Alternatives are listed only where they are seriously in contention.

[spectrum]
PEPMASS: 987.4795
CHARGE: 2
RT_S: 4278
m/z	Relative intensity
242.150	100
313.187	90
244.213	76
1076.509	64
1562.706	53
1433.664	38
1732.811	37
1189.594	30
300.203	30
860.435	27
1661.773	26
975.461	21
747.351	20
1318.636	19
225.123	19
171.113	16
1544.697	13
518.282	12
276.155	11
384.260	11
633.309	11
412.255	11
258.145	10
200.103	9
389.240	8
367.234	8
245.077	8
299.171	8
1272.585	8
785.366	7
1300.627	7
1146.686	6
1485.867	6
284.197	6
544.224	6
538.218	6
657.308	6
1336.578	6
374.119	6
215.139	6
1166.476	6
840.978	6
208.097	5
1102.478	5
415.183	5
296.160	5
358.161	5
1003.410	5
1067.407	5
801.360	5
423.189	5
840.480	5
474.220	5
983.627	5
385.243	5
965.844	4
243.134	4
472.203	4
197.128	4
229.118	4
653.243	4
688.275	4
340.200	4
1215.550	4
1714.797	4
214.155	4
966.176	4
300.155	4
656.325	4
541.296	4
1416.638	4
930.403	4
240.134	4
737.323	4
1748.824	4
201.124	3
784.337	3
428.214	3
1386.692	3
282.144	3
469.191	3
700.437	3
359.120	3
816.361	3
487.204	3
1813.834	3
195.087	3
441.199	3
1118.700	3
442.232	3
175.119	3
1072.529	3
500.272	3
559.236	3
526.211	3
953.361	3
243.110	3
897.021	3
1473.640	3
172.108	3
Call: LQAVEDEITDLNDEIEK
Estimated confidence: near certain, 99%
Runners-up: nothing close
PTMs: none
Chemical formula: C83H136N20O35
Mass error: -1.6 ppm
Share of listed intensity explained: 71%
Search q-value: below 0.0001
Precursor neutral mass: 1972.944 Da
Stretches of unproven order: L1-Q2, E16-K17
Peak labels: 242.15 (b2), 313.19 (b3), 1076.51 (y9), 1562.71 (y13), 1433.66 (y12), 1732.81 (y15), 1189.59 (y10), 860.44 (y7), 1661.77 (y14), 975.46 (y8), 747.35 (y6), 1318.64 (y11), 225.12 (b2-NH3), 171.11 (AV internal), 1544.70 (y13-H2O), 518.28 (y4), 276.16 (y2), 384.26 (a4), 633.31 (y5), 412.26 (b4), 258.15 (y2-H2O), 200.10 (QA internal), 389.24 (y3), 245.08 (ED internal), 299.17 (QAV internal), 785.37 (b7), 1300.63 (y11-H2O), 374.12 (EDE internal), 215.14 (IT internal), 415.18 (AVED internal), 296.16 (b3-NH3), 358.16 (DEI internal), 243.13 (EI internal), 472.20 (LNDE internal), 197.13 (IT-H2O internal), 229.12 (VE internal), 1714.80 (y15-H2O), 214.16 (a2), 300.16 (AVE internal), 656.33 (b6), 541.30 (b5), 1416.64 (y12-NH3), 201.12 (VE-CO internal), 428.21 (QAVE internal), 282.14 (AVE-H2O internal), 359.12 (NDE internal), 487.20 (EDEI internal), 500.27 (y4-H2O), 172.11 (QA-CO internal)

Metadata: The sample analysed here came from Entamoeba histolytica HM-1:IMSS. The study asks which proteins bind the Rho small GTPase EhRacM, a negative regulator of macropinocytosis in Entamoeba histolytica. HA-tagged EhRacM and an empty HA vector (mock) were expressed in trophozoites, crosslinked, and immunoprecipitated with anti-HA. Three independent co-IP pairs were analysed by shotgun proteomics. Recorded for this sample: strain: HM-1:IMSS; material: trophozoites; genotype: empty vector (pEhEx-HA mock); treatment: DSP crosslinking; medium: BIS medium; extract: anti-HA co-immunoprecipitation eluate. The protein sample was treated with trypsin for digestion. Analysis was carried out on Orbitrap Fusion Lumos.